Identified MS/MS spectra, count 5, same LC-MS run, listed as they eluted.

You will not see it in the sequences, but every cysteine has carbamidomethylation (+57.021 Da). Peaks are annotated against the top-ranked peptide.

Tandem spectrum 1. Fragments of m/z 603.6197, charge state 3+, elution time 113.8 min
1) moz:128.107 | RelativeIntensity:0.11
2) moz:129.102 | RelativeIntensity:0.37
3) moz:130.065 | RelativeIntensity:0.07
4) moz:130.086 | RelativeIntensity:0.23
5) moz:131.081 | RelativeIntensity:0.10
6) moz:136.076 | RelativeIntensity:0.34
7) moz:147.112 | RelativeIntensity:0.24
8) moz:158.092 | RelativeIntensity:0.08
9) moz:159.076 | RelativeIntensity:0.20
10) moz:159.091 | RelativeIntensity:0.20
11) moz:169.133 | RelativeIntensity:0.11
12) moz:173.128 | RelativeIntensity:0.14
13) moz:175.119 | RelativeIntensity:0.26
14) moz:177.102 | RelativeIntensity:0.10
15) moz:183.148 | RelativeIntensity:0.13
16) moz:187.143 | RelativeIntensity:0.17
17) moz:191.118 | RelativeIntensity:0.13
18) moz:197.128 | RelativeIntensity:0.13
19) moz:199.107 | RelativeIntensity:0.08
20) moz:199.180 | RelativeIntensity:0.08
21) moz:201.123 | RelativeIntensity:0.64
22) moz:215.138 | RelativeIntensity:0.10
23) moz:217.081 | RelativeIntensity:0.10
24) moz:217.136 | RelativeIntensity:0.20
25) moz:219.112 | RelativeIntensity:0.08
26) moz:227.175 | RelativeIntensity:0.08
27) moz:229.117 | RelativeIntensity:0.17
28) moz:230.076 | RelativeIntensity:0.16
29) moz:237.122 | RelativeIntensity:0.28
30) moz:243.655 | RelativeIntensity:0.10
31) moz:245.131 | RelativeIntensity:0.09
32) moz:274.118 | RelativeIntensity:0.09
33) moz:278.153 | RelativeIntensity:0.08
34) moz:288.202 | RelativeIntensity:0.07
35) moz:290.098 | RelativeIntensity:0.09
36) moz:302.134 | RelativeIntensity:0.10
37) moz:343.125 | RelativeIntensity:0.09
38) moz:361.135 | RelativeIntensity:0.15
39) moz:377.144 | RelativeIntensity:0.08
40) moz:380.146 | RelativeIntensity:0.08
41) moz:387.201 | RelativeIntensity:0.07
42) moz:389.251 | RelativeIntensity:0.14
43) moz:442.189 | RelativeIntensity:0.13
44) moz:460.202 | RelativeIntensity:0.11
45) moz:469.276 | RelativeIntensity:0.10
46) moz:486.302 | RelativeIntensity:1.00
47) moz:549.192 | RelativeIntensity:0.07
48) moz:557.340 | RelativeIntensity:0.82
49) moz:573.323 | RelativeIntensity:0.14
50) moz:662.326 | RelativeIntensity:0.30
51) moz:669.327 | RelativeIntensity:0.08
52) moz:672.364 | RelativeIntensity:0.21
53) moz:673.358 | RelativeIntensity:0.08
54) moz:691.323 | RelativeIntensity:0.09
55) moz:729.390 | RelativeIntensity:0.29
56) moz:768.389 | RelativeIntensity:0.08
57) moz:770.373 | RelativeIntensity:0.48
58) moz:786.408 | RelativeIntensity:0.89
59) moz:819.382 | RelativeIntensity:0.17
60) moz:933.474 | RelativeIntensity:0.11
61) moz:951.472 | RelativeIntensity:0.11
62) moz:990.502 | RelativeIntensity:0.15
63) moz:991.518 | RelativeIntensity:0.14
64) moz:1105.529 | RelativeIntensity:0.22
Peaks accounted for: {"131.081": "a2", "158.092": "y1-NH3", "159.076": "b2", "175.119": "y1", "187.143": "TL-CO internal", "197.128": "TL-H2O internal", "199.107": "PT internal", "201.123": "LN[+0.9840]-CO internal", "215.138": "TL internal", "217.136": "ML-CO internal", "229.117": "LN[+0.9840] internal", "230.076": "GGD internal", "243.655": "y4 2+", "245.131": "ML internal", "288.202": "y2", "290.098": "SSD internal", "302.134": "SDV internal", "343.125": "b4-H2O", "361.135": "b4", "377.144": "N[+0.9840]GFG internal", "389.251": "y3", "442.189": "b5-H2O", "460.202": "b5", "469.276": "y4-NH3", "486.302": "y4", "557.340": "y5", "672.364": "y6", "729.390": "y7", "768.389": "y8-H2O", "786.408": "y8", "933.474": "y9", "990.502": "y10", "1105.529": "y11"}
Likeliest peptide: ASSDVMLN[+0.9840]GFGGDAPTLR - 0.99
Precursor error: -2.1 ppm
Source protein: Ankyrin-2 (Ank2, Q8C8R3)

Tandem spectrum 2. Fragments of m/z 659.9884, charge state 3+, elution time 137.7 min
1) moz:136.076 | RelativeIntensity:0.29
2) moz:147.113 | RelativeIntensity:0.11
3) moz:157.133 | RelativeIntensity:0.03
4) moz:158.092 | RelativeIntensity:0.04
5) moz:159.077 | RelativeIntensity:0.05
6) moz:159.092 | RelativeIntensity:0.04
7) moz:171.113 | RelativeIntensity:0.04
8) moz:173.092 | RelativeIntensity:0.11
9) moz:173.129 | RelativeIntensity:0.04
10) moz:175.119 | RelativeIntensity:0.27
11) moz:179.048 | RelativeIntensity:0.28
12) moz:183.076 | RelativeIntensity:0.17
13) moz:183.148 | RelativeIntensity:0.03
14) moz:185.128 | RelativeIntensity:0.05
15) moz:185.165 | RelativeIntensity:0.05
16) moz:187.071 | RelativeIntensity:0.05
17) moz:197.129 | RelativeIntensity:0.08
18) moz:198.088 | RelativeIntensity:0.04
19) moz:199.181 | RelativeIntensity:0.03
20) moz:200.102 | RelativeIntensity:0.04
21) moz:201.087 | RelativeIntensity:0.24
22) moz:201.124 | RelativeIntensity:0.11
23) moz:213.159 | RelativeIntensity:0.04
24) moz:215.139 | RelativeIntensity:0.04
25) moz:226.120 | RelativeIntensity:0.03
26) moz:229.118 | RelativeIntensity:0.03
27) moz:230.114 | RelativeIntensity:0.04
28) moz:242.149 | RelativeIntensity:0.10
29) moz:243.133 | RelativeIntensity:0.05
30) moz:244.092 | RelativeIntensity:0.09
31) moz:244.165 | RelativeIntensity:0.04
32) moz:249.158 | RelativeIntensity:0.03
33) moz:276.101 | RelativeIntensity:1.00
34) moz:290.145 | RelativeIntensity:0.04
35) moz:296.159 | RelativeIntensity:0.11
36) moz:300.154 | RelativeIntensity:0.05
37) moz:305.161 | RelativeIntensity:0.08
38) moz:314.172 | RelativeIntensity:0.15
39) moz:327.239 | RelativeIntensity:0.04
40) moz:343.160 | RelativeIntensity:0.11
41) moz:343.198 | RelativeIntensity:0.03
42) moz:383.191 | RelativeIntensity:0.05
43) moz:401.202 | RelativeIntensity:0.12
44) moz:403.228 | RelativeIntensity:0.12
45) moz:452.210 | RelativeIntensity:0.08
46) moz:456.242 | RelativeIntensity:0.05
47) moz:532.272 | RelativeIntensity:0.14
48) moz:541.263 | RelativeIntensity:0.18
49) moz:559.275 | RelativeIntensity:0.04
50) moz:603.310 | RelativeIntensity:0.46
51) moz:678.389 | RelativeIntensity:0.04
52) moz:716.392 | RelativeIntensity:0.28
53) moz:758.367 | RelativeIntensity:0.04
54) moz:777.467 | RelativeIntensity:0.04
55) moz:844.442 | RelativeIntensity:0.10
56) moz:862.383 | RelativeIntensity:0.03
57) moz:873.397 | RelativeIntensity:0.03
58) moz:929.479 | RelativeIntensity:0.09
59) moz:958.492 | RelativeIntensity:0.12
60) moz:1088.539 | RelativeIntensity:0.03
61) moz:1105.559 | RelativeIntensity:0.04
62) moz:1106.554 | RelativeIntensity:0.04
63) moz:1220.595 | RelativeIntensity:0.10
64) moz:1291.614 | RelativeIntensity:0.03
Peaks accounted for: {"157.133": "LA-CO internal", "158.092": "y1-NH3", "159.077": "SA internal", "173.092": "a2", "173.129": "SL-CO internal", "175.119": "y1", "183.076": "b2-H2O", "185.128": "LA internal", "187.071": "AD internal", "200.102": "AQ internal", "201.087": "b2", "201.124": "SL internal", "215.139": "EL-CO internal", "229.118": "LD internal", "242.149": "QL internal", "243.133": "EL internal", "290.145": "y2", "296.159": "b3-H2O", "314.172": "b3", "383.191": "b4-H2O", "401.202": "b4", "403.228": "y3", "532.272": "y4", "541.263": "b6-H2O", "559.275": "b6", "603.310": "y5", "716.392": "y6", "758.367": "b8", "844.442": "y7", "873.397": "b9", "958.492": "y8", "1088.539": "y9-NH3", "1105.559": "y9", "1106.554": "y9 13C", "1220.595": "y10", "1291.614": "y11"}
Likeliest peptide: [+26.0157]-SSLSSAQADFNQLAELDR - 0.85; something else - 0.15
Precursor error: -0.3 ppm
Source protein: Spectrin alpha chain, non-erythrocytic 1 (Sptan1, P16546)

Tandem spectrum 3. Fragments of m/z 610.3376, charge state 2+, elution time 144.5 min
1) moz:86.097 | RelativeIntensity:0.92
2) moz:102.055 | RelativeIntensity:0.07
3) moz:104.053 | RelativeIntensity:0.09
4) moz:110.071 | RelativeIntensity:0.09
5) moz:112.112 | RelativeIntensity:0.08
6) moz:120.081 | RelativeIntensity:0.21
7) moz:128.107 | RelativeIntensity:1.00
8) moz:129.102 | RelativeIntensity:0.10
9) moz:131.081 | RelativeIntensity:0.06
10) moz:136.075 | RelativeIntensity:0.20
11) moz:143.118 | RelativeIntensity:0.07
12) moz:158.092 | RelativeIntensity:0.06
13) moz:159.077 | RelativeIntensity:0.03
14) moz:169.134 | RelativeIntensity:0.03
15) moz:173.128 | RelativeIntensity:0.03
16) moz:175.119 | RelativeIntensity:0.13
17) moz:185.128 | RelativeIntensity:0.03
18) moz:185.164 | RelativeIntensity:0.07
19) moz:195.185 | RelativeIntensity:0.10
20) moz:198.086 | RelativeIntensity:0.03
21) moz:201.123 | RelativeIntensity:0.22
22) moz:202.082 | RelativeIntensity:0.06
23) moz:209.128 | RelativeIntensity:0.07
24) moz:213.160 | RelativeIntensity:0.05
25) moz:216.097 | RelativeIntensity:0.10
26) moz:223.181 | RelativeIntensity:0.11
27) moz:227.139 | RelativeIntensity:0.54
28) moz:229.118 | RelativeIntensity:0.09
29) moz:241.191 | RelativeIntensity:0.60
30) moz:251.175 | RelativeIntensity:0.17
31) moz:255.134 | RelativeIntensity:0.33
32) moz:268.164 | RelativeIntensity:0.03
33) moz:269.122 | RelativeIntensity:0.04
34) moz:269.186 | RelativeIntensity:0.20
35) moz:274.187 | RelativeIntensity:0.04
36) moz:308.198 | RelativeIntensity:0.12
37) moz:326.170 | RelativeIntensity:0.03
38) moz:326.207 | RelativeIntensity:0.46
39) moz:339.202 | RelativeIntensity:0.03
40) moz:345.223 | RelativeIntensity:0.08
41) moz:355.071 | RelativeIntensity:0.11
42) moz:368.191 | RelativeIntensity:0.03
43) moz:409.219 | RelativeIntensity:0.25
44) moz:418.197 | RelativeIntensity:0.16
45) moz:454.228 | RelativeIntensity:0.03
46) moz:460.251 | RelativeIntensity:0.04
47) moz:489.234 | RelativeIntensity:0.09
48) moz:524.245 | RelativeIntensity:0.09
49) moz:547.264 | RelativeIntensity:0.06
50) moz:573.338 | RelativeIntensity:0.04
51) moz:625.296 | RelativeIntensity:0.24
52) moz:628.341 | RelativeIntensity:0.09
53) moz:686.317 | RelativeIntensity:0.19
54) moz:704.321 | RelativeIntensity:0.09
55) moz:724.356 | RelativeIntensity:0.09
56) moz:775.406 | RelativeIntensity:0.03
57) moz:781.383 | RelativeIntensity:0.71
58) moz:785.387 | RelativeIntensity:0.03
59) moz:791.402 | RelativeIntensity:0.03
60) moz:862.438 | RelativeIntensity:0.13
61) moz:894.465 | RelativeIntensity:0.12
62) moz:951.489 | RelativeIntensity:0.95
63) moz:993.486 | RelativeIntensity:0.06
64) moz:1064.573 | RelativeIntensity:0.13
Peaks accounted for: {"86.097": "immonium L/I", "120.081": "immonium F", "128.107": "a1", "158.092": "y1-NH3", "173.128": "VT-CO internal", "175.119": "y1", "201.123": "VT internal", "241.191": "a2", "251.175": "b2-H2O", "269.186": "b2", "308.198": "b3-H2O", "326.207": "b3", "409.219": "y3", "524.245": "y4", "625.296": "y5", "724.356": "y6", "781.383": "y7", "894.465": "y8", "951.489": "y9", "1064.573": "y10"}
Likeliest peptide: [+42.0106]-LLGLGVTDFSR - 0.85; something else - 0.15
Precursor error: -0.2 ppm
Source protein: Myosin-14 (Myh14, Q6URW6)

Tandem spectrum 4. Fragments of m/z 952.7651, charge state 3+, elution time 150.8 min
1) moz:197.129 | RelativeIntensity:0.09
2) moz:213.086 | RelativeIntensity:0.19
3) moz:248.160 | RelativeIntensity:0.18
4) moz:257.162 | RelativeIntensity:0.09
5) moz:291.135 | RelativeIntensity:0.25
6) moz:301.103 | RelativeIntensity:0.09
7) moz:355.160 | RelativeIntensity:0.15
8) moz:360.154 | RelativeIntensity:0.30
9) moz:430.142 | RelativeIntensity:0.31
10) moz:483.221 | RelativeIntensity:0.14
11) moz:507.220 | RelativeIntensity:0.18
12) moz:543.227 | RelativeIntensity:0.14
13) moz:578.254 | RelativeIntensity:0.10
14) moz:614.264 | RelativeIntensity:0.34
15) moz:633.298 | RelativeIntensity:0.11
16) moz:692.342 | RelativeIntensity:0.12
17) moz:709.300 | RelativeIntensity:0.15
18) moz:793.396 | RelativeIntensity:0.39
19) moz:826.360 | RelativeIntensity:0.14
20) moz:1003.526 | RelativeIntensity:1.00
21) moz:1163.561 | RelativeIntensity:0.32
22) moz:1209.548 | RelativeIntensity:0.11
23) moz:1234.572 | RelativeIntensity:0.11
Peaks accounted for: {"213.086": "PD internal", "248.160": "y2", "355.160": "PEQ internal", "360.154": "PDF internal", "483.221": "PEQQ internal", "507.220": "PDFF internal", "692.342": "y6", "709.300": "b6", "793.396": "y7", "1003.526": "y9", "1163.561": "y10"}
Likeliest peptide: AMPDFFPEQQVEDSACPITSDLETK at M+1 - 0.90
Source protein: 480-kDa ankyrinG (Ank3, W6PPR4)

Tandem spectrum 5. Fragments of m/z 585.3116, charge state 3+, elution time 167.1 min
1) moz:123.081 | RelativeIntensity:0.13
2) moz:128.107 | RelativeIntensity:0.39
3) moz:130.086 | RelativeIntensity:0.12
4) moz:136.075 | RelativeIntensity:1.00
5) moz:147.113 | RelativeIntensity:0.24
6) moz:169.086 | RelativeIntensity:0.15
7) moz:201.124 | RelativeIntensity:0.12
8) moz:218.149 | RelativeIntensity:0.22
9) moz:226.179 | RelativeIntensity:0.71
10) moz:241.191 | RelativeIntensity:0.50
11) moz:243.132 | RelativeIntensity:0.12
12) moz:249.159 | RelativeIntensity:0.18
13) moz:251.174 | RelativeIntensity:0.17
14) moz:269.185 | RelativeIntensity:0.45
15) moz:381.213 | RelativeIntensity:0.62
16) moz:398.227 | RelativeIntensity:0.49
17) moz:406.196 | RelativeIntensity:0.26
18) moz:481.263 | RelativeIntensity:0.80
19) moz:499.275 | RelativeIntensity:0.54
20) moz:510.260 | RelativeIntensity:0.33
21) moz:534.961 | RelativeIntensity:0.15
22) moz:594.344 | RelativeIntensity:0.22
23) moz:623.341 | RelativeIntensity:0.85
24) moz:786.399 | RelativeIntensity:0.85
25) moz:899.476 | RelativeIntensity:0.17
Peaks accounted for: {"128.107": "a1", "130.086": "y1-NH3", "136.075": "immonium Y", "147.113": "y1", "201.124": "y2-NH3", "218.149": "y2", "241.191": "a2", "243.132": "LE internal", "251.174": "b2-H2O", "269.185": "b2", "381.213": "y3", "398.227": "b3", "406.196": "YLE internal", "481.263": "b4-H2O", "499.275": "b4", "510.260": "y4", "594.344": "b5-H2O", "623.341": "y5", "786.399": "y6", "899.476": "y7"}
Likeliest peptide: [+42.0106]-LLETIDQLYLEYAK - 0.90
Precursor error: -3.2 ppm
Source protein: Alpha-actinin-1 (Actn1, Q7TPR4)

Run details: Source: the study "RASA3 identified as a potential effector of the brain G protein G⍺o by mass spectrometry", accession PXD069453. The specimen is from Mus musculus. The study asks whether activated Gαo directly binds effector proteins in the brain. Gαo complexes were immunopurified from mouse brain lysates pretreated with GDP or GTPγS, with control IgG immunoprecipitations as negative controls, in triplicate, and analysed by LC-MS/MS to find proteins enriched with active Gαo. Experimental condition: material: whole brain lysate immunoprecipitate; treatment: anti-Gαo IP, GDP; dose: 100 µM nucleotide; extract: gel plug in-gel tryptic digest. The sample was digested using trypsin. The measurements were made on Q Exactive Plus.